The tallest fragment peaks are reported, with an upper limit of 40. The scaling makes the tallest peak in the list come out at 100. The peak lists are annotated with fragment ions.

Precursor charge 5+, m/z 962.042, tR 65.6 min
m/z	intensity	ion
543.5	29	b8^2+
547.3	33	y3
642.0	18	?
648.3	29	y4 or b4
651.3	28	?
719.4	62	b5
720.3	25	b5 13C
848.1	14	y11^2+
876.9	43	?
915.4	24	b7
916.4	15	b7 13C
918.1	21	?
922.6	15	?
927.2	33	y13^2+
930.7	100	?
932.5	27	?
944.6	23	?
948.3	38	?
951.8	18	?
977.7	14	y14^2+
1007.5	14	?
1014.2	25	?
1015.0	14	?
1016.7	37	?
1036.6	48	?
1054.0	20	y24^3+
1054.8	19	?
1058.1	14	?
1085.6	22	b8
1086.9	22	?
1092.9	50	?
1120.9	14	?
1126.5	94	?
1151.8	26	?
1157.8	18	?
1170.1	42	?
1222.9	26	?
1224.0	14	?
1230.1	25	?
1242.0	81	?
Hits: {"[TMT6plex]-DSESAPVK[Acetyl]GGTMTDLDEQEDESMETTGK[TMT6plex]DEDENSTGNK[TMT6plex]": "very likely"}
Mods: a TMT 6/10/11-plex tag on the N-terminus, acetylation on K8, a TMT 6/10/11-plex tag on K28 and a TMT 6/10/11-plex tag on K38
Molecular formula: C185[13C]12H316N47[15N]3O84S2
Share of listed intensity explained: 26%
Cleavages seen: 8 of 37
Protein's organism: Homo sapiens
Measured neutral mass: 4805.174 Da
Residues the ladder does not order: D1-A5, P6-V7, G9-D14, L15-E24, T26-G27, K28-T35, G36-K38

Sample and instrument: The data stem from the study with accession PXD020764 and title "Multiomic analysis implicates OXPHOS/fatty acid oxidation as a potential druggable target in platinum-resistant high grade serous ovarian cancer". Taxonomy: Homo sapiens. Recorded for this sample: material: cells; health: high grade serous ovarian cancer; extract: acetyl-lysine peptide enrichment (acetylome); multiplexed conditions: cell line pairs (platinum-sensitive and resistant), carboplatin 8 h, 24 h or vehicle, plus bridge channel. Proteolysis was carried out with trypsin. Recorded with CID fragmentation (instrument: Orbitrap Fusion). The fragment scans are low resolution (about ±0.5 m/z).